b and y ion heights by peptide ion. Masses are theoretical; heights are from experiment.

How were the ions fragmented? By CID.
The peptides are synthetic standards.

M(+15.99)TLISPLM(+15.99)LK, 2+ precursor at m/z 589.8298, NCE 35
249.090 302 b2
260.197 47 y2
309.188 2 y5^2
352.704 9 y6^2
362.174 349 b3
407.232 26 y3
409.246 14 y7^2
475.258 400 b4
516.312 25 y9^2
520.316 26 y4
562.291 188 b5
617.369 201 y5
659.343 6 b6
704.401 999 y6
772.427 13 b7
817.485 799 y7
919.463 52 b8
930.569 250 y8
1031.617 35 y9
1032.547 57 b9

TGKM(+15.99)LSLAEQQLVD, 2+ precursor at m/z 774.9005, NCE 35
233.113 16 y2
287.171 28 b3
346.197 28 y3
374.207 6 b7^2
434.207 44 b4
474.247 73 b9^2
474.256 73 y4
538.276 20 b10^2
547.291 336 b5
602.306 348 b11^2
602.314 348 y5
634.323 243 b6
658.848 652 b12^2
695.866 53 y12^2
708.382 999 b13^2
724.377 11 y13^2
731.357 179 y6
747.407 652 b7
802.394 169 y7
818.444 509 b8
915.478 138 y8
947.487 309 b9
1002.510 168 y9
1075.545 180 b10
1115.594 31 y10
1203.604 165 b11
1262.630 19 y11
1316.688 57 b12
1447.746 1 y13

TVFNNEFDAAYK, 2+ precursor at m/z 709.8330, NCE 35
201.123 7 b2
310.176 63 y2
348.192 21 b3
357.676 1 y6^2
381.213 45 y3
422.198 1 y7^2
452.250 56 y4
462.235 15 b4
479.219 4 y8^2
536.241 5 y9^2
567.277 71 y5
576.278 23 b5
609.775 999 y10^2
659.309 17 y11^2
714.346 91 y6
843.388 93 y7
852.389 9 b7
957.431 139 y8
967.416 27 b8
1038.453 16 b9
1071.474 160 y9
1109.490 31 b10
1218.543 411 y10
1272.553 24 b11
1317.611 1 y11

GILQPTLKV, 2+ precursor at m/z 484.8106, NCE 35
171.113 106 b2
230.660 3 y4^2
246.181 136 y2
279.186 4 y5^2
284.197 334 b3
343.216 16 y6^2
359.265 26 y3
399.758 799 y7^2
412.255 531 b4
456.300 44 y8^2
460.313 11 y4
509.308 8 b5
557.366 999 y5
610.356 25 b6
685.424 456 y6
723.440 275 b7
798.508 397 y7
851.535 212 b8
911.592 1 y8

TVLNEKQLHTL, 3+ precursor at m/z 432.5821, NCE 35
132.102 2 y1
201.123 94 b2
233.150 30 y2
242.150 1 y4^2
306.179 1 y5^2
314.207 2 b3
343.198 3 b6^2
370.208 4 y3
370.227 4 y6^2
407.227 1 b7^2
428.250 1 b4
463.769 1 b8^2
483.293 17 y4
491.769 27 y8^2
532.298 7 b9^2
548.311 999 y9^2
557.293 1 b5
582.822 10 b10^2
597.846 42 y10^2
611.351 6 y5
685.388 1 b6
739.446 1 y6
813.446 1 b7
868.489 1 y7
926.531 1 b8
982.532 1 y8

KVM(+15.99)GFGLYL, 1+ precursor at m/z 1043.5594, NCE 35
375.206 50 b3
408.249 3 y3
432.228 23 b4
465.271 7 y4
579.296 125 b5
612.339 26 y5
636.317 66 b6
669.361 30 y6
749.401 599 b7
816.396 117 y7
912.465 999 b8
915.464 67 y8

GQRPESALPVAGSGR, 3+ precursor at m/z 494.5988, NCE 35
175.119 4 y1
186.087 6 b2
224.119 1 y5^2
232.140 16 y2
273.653 1 y6^2
319.172 35 y3
322.180 999 y7^2
328.162 1 b6^2
342.188 4 b3
363.680 25 b7^2
376.194 377 y4
378.722 45 y8^2
414.240 1 y9^2
420.222 789 b8^2
439.241 1 b4
447.231 191 y5
457.756 3 y10^2
468.749 101 b9^2
518.283 239 b10^2
522.278 1 y11^2
546.299 54 y6
553.801 510 b11^2
568.284 4 b5
570.804 2 y12^2
582.312 73 b12^2
625.828 45 b13^2
643.352 549 y7
648.855 47 y13^2
654.339 11 b14^2
655.316 7 b6
726.353 39 b7
756.436 3 y8
827.473 1 y9
839.437 412 b8
1035.558 1 b10

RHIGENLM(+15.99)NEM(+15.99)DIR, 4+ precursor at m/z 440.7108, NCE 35
136.422 1 b3^3
147.587 3 b2^2
155.429 1 b4^3
175.119 108 y1
198.443 1 b5^3
202.119 2 y3^2
204.129 3 b3^2
232.640 4 b4^2
236.458 3 b6^3
274.152 20 b7^3
275.636 74 y4^2
288.203 311 y2
294.167 42 b2
297.161 16 b5^2
323.164 731 b8^3
340.158 180 y5^2
354.183 224 b6^2
361.178 205 b9^3
397.179 210 y6^2
403.230 303 y3
404.193 999 b10^3
407.251 19 b3
410.725 590 b7^2
453.204 260 b11^3
470.697 88 y7^2
484.243 846 b8^2
491.547 179 b12^3
527.239 32 y8^2
529.241 25 b13^3
541.264 436 b9^2
550.265 704 y4
584.260 7 y9^2
593.315 9 b5
605.785 158 b10^2
648.782 1 y10^2
677.292 4 y11^2
679.303 79 b11^2
679.308 79 y5
707.358 25 b6
733.834 2 y12^2
736.816 65 b12^2
793.351 148 y6
793.359 148 b13^2
802.364 1 y13^2
820.442 6 b7
940.386 3 y7